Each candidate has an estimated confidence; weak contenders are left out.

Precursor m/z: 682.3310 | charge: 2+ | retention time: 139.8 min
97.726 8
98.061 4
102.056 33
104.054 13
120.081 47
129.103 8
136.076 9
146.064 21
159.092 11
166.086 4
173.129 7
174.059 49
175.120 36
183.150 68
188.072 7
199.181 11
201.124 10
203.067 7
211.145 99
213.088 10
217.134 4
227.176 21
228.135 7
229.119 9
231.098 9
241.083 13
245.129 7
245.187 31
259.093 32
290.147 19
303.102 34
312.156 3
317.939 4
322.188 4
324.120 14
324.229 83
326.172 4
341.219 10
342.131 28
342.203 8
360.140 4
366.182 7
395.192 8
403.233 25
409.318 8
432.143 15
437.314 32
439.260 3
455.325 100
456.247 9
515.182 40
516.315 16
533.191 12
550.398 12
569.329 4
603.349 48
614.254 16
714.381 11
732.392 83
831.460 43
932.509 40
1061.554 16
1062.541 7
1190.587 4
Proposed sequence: (+42.01)-MEETVESLIDR - 0.99
Elemental formula: C56H94N14O23S | Calculated mass: 1362.6337 Da | Explained intensity: 45% | Backbone bonds with an ion: 10 of 10 | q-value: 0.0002 | Protein match: ADP-ribosylation factor-binding protein GGA1 (NEMVEDRAFT_v1g240781, A7RUG6) | Protein's organism: Nematostella vectensis | Residues whose order the peaks leave open: none
Labelled peaks: 102.056 (immonium E), 104.054 (immonium M), 146.064 (a(1)), 174.059 (b(1)), 175.120 (y(1)), 290.147 (y(2)), 303.102 (b(2)), 342.131 (int EET-H2O), 342.203 (int LID), 360.140 (int EET), 403.233 (y(3)), 432.143 (b(3)), 515.182 (b(4)-H2O), 516.315 (y(4)), 533.191 (b(4)), 603.349 (y(5)), 614.254 (b(5)-H2O), 714.381 (y(6)-H2O), 732.392 (y(6)), 831.460 (y(7)), 932.509 (y(8)), 1061.554 (y(9)), 1190.587 (y(10))

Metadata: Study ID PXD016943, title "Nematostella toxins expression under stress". The specimen is from Nematostella vectensis. Conditions of this sample: material: whole polyps (3 females pooled); strain: North Carolina population; treatment: control (20 °C, normal conditions). Enzyme used for proteolysis: trypsin. Spectra were recorded on Q Exactive using HCD fragmentation.